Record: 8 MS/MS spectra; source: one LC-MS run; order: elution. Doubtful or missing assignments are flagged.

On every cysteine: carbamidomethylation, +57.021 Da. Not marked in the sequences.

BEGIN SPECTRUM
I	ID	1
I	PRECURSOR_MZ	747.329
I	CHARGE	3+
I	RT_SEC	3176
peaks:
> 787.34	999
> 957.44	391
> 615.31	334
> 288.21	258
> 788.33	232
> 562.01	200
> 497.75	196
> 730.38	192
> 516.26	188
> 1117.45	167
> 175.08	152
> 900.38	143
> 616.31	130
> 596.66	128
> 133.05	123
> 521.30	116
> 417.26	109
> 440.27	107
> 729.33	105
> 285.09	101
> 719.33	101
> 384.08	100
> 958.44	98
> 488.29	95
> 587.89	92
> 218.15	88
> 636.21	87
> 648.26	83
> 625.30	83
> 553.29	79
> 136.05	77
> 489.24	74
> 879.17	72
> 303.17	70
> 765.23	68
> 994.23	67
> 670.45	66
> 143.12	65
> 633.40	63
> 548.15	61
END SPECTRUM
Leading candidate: M(ox)HVHDENN(deam)ECGIGDVVEIR
Match confidence: moderate
Alternative assignments: M(ox)HVHDEN(deam)NECGIGDVVEIR (very low)
The site of the modification is ambiguous.
Annotated peaks, assuming the first:
143.12 → b2^2+
175.08 → y1
285.09 → b2
288.21 → y2
384.08 → b3
417.26 → y3
440.27 → b7^2+
497.75 → b8^2+
516.26 → y4
521.30 → b4
553.29 → b9-H2O^2+
562.01 → b9^2+
615.31 → y5
616.31 → y5 M+1
633.40 → b10-H2O^2+
636.21 → b5
729.33 → y13-H2O^2+
730.38 → y6
765.23 → b6
787.34 → y7
788.33 → y7 M+1
879.17 → b7
900.38 → y8
957.44 → y9
958.44 → y9 M+1
994.23 → b8
1117.45 → y10

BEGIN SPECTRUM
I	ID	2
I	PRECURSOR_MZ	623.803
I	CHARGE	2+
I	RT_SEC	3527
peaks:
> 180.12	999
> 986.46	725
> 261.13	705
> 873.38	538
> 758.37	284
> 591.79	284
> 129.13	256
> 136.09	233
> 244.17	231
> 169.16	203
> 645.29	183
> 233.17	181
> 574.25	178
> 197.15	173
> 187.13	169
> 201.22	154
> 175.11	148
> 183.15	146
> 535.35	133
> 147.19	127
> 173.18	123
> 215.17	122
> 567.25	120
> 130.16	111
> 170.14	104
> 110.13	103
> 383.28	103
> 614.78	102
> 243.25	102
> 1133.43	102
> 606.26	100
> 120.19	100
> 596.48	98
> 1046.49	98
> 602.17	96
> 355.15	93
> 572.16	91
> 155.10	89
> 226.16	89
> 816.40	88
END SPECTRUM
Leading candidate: no peptide assigned

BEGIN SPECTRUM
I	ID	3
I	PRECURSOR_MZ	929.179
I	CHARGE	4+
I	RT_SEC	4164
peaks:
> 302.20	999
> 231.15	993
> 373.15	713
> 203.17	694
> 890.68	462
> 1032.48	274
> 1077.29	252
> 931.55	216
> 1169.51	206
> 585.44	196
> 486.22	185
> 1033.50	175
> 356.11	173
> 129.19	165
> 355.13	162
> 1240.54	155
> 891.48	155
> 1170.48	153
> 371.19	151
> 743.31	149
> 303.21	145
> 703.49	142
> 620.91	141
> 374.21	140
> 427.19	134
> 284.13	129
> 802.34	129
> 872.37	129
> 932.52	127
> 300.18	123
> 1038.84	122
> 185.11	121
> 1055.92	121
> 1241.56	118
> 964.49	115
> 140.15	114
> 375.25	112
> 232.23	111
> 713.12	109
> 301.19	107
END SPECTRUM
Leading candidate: TEAAIDAADEKIEN(deam)GEEM(ox)PEEAIAHTEVAQESIR
Match confidence: low
Annotated peaks:
203.17 → a2
231.15 → b2
284.13 → b3-H2O
302.20 → b3
355.13 → b4-H2O
373.15 → b4
374.21 → b4 M+1
486.22 → b5
585.44 → y10^2+
620.91 → y11^2+
703.49 → y6
713.12 → y13^2+
743.31 → b8
802.34 → y7
890.68 → y16^2+
931.55 → y8
932.52 → y8 M+1
1032.48 → y9
1033.50 → y9 M+1
1038.84 → y28^3+
1169.51 → y10
1170.48 → y10 M+1
1240.54 → y11
1241.56 → y11 M+1

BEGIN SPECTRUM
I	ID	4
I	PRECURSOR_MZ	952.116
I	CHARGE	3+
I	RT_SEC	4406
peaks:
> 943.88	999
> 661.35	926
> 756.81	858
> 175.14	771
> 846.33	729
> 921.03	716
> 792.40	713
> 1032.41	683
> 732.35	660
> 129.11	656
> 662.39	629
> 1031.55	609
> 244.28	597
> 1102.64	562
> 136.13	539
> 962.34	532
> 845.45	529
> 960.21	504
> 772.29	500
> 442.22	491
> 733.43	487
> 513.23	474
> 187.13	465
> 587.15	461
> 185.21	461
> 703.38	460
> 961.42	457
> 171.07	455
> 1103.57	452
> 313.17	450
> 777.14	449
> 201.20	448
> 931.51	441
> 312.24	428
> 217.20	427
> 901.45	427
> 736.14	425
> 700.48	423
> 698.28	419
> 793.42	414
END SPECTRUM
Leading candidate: LAQMQQLSHQDDDAAVAADLAAQTGER isolated at M+1
Match confidence: very low
Alternative assignments: LAQMQQLSHQDDDAAVAADLAAQ(deam)TGER (very low); LAQMQQLSHQ(deam)DDDAAVAADLAAQTGER (very low); LAQMQ(deam)QLSHQDDDAAVAADLAAQTGER (very low)
Annotated peaks, assuming the first:
175.14 → y1
185.21 → b2
313.17 → b3
661.35 → y6
700.48 → b6
732.35 → y7
845.45 → y8
1031.55 → y10
1102.64 → y11
1103.57 → y11 M+1

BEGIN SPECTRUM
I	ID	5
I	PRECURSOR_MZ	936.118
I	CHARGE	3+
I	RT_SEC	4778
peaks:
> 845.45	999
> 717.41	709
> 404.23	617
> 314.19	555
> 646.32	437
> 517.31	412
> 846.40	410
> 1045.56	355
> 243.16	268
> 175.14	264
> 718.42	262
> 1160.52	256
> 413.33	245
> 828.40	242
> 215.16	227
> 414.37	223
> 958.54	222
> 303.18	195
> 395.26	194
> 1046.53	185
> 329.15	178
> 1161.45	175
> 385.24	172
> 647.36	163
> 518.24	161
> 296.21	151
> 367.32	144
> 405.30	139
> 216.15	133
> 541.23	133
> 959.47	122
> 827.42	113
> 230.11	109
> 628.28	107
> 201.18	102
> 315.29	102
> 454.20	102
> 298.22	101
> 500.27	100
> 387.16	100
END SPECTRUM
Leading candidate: ELAVQSANSTNSQ(deam)SDLDSIQAEITQR
Match confidence: very low
Alternative assignments: ELAVQSAN(deam)STNSQSDLDSIQAEITQR (very low); ELAVQSANSTN(deam)SQSDLDSIQAEITQR (very low)
The site of the modification is ambiguous.
Annotated peaks, assuming the first:
175.14 → y1
215.16 → a2
243.16 → b2
296.21 → b3-H2O
303.18 → y2
314.19 → b3
385.24 → a4
387.16 → y3-NH3
395.26 → b4-H2O
404.23 → y3
405.30 → y3 M+1
413.33 → b4
500.27 → y4-NH3
517.31 → y4
518.24 → y4 M+1
541.23 → b5
628.28 → b6 or y5-H2O
646.32 → y5
647.36 → y5 M+1
717.41 → y6
718.42 → y6 M+1
827.42 → y7-H2O
828.40 → y7-NH3
845.45 → y7
958.54 → y8
959.47 → y8 M+1
1045.56 → y9
1046.53 → y9 M+1
1160.52 → y10
1161.45 → y10 M+1

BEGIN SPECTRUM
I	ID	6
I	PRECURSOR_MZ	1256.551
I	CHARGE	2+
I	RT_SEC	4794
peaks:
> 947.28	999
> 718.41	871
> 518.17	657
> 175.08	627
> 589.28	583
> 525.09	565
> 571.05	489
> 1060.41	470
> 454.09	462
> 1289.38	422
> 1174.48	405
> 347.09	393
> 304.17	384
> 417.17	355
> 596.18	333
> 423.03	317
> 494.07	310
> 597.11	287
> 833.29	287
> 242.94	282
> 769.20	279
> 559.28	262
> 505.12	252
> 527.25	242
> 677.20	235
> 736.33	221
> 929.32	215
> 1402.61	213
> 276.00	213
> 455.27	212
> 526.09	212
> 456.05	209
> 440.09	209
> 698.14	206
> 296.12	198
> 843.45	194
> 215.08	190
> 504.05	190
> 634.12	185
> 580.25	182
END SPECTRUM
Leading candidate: ELAGW(diox)M(ox)CDVLDNINDEATIER
Match confidence: high
Annotated peaks:
175.08 → y1
215.08 → a2
242.94 → b2
296.12 → b3-H2O
304.17 → y2
417.17 → y3
518.17 → y4
571.05 → b5-H2O
589.28 → y5 or b5
718.41 → y6
736.33 → b6
833.29 → y7
929.32 → y8-H2O
947.28 → y8
1060.41 → y9
1174.48 → y10
1289.38 → y11
1402.61 → y12

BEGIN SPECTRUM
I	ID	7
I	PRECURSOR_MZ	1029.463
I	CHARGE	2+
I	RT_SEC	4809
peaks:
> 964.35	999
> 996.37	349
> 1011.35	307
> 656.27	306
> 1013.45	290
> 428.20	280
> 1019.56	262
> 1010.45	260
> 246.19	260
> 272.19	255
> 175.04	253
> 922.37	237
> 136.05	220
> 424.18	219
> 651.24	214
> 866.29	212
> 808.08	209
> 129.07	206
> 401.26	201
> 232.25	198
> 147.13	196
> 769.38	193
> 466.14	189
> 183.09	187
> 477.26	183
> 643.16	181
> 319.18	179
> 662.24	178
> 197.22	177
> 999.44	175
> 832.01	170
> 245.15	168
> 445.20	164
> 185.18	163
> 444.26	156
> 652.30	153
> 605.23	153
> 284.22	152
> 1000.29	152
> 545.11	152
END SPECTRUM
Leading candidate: YSMN(deam)ISM(ox)SLFTNGQFSGR isolated at M+1
Match confidence: moderate
Annotated peaks:
175.04 → y1
319.18 → y3
466.14 → y4
651.24 → y6
866.29 → y8
996.37 → y9-NH3
1013.45 → y9

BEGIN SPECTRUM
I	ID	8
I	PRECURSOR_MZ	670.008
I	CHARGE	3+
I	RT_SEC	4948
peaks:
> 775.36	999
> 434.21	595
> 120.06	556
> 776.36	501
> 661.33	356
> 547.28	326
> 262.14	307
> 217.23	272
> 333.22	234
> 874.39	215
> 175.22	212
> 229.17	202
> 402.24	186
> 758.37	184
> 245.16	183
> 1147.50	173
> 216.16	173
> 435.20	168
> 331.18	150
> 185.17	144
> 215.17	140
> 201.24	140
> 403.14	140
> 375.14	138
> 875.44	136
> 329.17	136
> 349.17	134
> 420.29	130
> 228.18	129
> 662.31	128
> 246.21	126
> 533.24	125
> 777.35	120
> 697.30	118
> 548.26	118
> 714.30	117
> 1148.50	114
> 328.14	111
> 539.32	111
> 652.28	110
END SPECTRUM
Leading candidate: FNSAITNLGNTVN(deam)NLTSAR
Match confidence: very low
Alternative assignments: FNSAITNLGN(deam)TVNNLTSAR (very low); FNSAITN(deam)LGNTVNNLTSAR (very low); FNSAITNLGNTVNN(deam)LTSAR (very low)
The site of the modification is ambiguous.
Annotated peaks, assuming the first:
120.06 → immonium F
175.22 → y1 or b3^2+
228.18 → y2-H2O
229.17 → y2-NH3
245.16 → b2-NH3
262.14 → b2
331.18 → y6^2+ or b3-H2O
333.22 → y3
349.17 → b3
402.24 → b4-H2O
420.29 → b4
434.21 → y4
435.20 → y4 M+1
533.24 → b5
547.28 → y5
548.26 → y5 M+1
661.33 → y6
662.31 → y6 M+1
758.37 → y7-H2O
776.36 → y7
777.35 → y7 M+1
874.39 → y17^2+
875.44 → y8
1147.50 → y11
1148.50 → y11 M+1

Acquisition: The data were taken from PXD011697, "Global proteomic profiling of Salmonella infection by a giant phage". The material is from Salmonella phage SPN3US. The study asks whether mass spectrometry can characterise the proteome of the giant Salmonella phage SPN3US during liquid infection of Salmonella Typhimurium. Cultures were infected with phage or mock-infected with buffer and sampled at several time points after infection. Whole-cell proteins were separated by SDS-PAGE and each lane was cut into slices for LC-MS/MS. Conditions of this sample: material: cells; medium: M9CA medium with glucose. The digest was prepared with trypsin. Tandem mass spectra were obtained on Orbitrap Fusion Lumos. Fragment m/z values are accurate only to about 0.5.